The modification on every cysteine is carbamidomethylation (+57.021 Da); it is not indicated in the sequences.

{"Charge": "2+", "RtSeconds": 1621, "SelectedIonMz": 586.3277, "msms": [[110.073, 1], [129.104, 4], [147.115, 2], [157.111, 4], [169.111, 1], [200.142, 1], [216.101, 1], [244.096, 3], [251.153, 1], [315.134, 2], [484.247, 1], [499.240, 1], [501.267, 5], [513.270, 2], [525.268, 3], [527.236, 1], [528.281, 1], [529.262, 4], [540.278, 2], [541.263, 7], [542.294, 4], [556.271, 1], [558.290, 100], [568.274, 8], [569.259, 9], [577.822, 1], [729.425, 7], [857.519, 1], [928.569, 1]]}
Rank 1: NEAKPESLGVK - 90%
Modifications: none; Mass error: +14.0 ppm; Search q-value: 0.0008; Observed mass: 1170.641 Da
Marked peaks: y1+ 147.115, y7+ 729.425, y8+ 857.519, b2+ 244.096, b3+ 315.134, b10++ 513.270, y1-H2O+ 129.104, a2+ 216.101

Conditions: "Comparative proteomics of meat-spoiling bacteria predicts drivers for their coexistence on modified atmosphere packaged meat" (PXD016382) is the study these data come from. Sample conditions: material: bacterial cells; medium: meat simulation medium; time: exponential growth phase. Protein cleavage by trypsin. The instrument was Q Exactive HF-X, and the fragmentation method was HCD.